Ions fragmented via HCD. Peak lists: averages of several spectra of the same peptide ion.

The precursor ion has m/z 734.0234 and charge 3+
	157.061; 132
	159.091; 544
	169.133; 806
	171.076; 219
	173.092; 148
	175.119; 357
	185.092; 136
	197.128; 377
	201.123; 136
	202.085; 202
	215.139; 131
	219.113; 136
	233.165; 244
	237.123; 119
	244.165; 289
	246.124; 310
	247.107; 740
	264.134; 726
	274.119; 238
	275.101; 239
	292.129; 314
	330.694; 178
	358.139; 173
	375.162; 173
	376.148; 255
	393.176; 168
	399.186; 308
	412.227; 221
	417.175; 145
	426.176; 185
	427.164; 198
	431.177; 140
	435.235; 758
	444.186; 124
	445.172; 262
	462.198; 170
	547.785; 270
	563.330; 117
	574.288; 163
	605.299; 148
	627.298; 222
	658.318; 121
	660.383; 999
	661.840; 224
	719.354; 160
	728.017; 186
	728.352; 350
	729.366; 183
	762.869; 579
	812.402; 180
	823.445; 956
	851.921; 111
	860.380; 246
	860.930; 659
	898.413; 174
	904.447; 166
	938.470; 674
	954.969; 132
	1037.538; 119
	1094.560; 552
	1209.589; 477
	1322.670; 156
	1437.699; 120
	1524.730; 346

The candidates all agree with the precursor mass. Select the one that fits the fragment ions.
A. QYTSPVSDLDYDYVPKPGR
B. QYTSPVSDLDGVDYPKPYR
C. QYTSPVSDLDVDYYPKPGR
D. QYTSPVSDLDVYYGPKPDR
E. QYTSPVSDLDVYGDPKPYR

QYTSPVSDLDGVDYPKPYR, candidate B.

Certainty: 99%
Interpreted peaks: 175.119 y1 | 435.235 y3 | 563.330 y4 | 660.383 y5 | 330.694 y5(2+) | 823.445 y6 | 412.227 y6(2+) | 938.470 y7 | 1037.538 y8 | 1094.560 y9 | 547.785 y9(2+) | 1209.589 y10 | 605.299 y10(2+) | 1322.670 y11 | 661.840 y11(2+) | 1437.699 y12 | 719.354 y12(2+) | 1524.730 y13 | 762.869 y13(2+) | 812.402 y14(2+) | 860.930 y15(2+) | 904.447 y16(2+) | 954.969 y17(2+) | 292.129 b2 | 393.176 b3 | 851.921 y15-H2O(2+) | 274.119 b2-H2O | 275.101 b2-NH3 | 375.162 b3-H2O | 376.148 b3-NH3 | 462.198 b4-H2O | 658.318 b6-H2O | 860.380 b8-H2O | 264.134 a2 | 728.017 precursor-H2O(3+) | 728.352 precursor-NH3(3+) | 169.133 internal PV-CO | 185.092 internal SP | 197.128 internal PV | 399.186 internal PVSD | 431.177 internal SDLD | 627.298 internal PVSDLD